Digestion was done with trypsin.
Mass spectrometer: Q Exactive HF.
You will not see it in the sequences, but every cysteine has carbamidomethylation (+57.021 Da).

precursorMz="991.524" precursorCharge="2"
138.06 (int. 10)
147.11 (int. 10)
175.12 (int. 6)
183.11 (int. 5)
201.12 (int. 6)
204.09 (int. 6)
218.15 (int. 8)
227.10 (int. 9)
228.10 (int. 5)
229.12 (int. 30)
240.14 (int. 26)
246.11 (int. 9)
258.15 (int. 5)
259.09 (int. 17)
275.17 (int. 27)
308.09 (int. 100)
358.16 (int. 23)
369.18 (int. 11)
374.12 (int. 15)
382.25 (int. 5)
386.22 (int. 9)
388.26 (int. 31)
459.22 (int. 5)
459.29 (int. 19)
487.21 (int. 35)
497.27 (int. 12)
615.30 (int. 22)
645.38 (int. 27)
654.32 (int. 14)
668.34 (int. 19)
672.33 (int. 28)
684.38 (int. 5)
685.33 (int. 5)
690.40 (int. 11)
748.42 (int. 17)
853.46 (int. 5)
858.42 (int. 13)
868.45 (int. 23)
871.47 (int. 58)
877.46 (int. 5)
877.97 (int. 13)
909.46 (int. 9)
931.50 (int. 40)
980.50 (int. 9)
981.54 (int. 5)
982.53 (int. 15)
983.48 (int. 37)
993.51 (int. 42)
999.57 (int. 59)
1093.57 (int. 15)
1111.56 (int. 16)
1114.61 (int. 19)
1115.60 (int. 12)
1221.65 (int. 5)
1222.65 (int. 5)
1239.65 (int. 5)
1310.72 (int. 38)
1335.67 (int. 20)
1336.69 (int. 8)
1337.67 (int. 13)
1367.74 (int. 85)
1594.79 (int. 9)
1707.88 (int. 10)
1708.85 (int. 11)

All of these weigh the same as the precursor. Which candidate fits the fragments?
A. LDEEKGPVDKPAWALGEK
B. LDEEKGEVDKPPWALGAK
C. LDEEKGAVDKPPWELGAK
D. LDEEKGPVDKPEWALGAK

D fits best. Matched b and y ions stand at 16 for A, 19 for B, 17 for C and 24 for D.

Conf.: 99%
Fragment ions:
* 147.11 = y1
* 201.12 = a2
* 218.15 = y2
* 227.10 = internal PE
* 229.12 = b2
* 258.15 = y3-NH3
* 259.09 = internal EE
* 275.17 = y3
* 358.16 = b3
* 369.18 = internal GPVD
* 374.12 = internal DEE
* 382.25 = internal KGPV
* 388.26 = y4
* 459.22 = a4
* 459.29 = y5
* 487.21 = b4
* 615.30 = b5
* 645.38 = y6
* 654.32 = b6-H2O
* 672.33 = b6
* 684.38 = y13++
* 748.42 = y14++
* 853.46 = y8-H2O
* 868.45 = b8
* 871.47 = y8
* 877.46 = y16++
* 909.46 = b17-H2O++
* 983.48 = b9
* 999.57 = y9
* 1111.56 = b10
* 1310.72 = y12
* 1337.67 = b12
* 1367.74 = y13
* 1594.79 = b14
* 1707.88 = b15